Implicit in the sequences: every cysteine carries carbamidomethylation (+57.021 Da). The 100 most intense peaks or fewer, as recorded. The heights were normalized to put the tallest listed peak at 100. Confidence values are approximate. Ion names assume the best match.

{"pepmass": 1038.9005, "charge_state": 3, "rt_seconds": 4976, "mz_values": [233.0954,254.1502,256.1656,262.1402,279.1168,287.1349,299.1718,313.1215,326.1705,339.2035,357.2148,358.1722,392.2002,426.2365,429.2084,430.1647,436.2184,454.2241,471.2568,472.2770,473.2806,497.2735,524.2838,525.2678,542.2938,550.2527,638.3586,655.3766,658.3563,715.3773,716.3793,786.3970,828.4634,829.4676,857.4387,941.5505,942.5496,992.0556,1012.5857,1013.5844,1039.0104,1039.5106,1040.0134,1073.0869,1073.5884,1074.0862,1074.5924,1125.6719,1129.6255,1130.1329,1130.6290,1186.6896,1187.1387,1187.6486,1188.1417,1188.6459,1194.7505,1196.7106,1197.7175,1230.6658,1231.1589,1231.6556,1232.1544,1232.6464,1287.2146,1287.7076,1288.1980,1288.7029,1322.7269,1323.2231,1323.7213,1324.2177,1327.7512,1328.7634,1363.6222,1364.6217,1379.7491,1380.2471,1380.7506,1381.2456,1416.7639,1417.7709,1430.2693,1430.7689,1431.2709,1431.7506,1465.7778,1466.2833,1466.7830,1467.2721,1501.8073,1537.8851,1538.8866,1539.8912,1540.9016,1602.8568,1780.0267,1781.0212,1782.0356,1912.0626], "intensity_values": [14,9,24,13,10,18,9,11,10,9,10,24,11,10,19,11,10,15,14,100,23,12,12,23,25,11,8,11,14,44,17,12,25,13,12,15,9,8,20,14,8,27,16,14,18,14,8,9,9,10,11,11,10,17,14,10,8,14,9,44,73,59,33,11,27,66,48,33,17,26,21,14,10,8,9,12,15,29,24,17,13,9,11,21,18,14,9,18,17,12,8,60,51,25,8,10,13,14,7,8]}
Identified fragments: y2 +DK 262.14, y4 +PI 472.28, y5 +W 658.36, y6 +G 715.38, y7 +L 828.46, y8 +I 941.55, y9 +A 1012.59, y10 +I 1125.67, y11 +A 1196.71, y12 +M 1327.75, y14 +PI 1537.89, y17 +GGK 1780.03, y20++ +YAM 1073.09, y21++ +I 1129.63, y22++ +D 1187.14, y23++ +S 1230.67, y24++ +I 1287.21, y25++ +A 1322.73, y26++ +N 1379.75, y27++ +T 1430.27, y28++ +A 1465.78, b3 +IAA 256.17, b4 +T 357.21, b5 +N 471.26, b6 +A 542.29, b7 +I 655.38, b9 +SD 857.44, b4-H2O 339.20, b5-NH3 454.22, b6-H2O 524.28, b6-NH3 525.27, b7-NH3 638.36, internal ATN 287.13, internal NAI 299.17, internal PID 326.17, internal AATN 358.17, y4 iso1 473.28, y6 iso1 716.38, y7 iso1 829.47, y8 iso1 942.55, y9 iso1 1013.58, y20++ iso1 1073.59, y20++ iso2 1074.09, y20++ iso3 1074.59, y21++ iso1 1130.13, y21++ iso2 1130.63, y22++ iso1 1187.65, y22++ iso2 1188.14, y22++ iso3 1188.65, y11 iso1 1197.72, y23++ iso1 1231.16, y23++ iso2 1231.66, y23++ iso3 1232.15, y24++ iso1 1287.71, y24++ iso2 1288.20, y24++ iso3 1288.70, y25++ iso1 1323.22, y25++ iso2 1323.72, y25++ iso3 1324.22, y12 iso1 1328.76, y26++ iso1 1380.25, y26++ iso2 1380.75, y26++ iso3 1381.25, y27++ iso1 1430.77, y27++ iso2 1431.27, y27++ iso3 1431.75, y28++ iso1 1466.28, y28++ iso2 1466.78, y28++ iso3 1467.27, y14 iso1 1538.89, y14 iso2 1539.89, y14 iso3 1540.90, y17 iso1 1781.02, y17 iso2 1782.04
ID: IAATNAISDIYAMGGKPIMAIAILGWPIDK
Chance of being right: 99%
Elemental formula: C143H232N34O39S2
Precursor mass error: +4.5 ppm
Explained intensity: 84%
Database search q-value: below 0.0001
Residues whose order the peaks leave open: I1-A2, Y11-M13, G14-K16, P17-I18, P27-I28, D29-K30

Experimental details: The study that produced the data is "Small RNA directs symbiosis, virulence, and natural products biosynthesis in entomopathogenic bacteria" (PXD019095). The sample was sourced from Photorhabdus laumondii. Proteolysis was carried out with trypsin. Spectra were acquired on Q Exactive.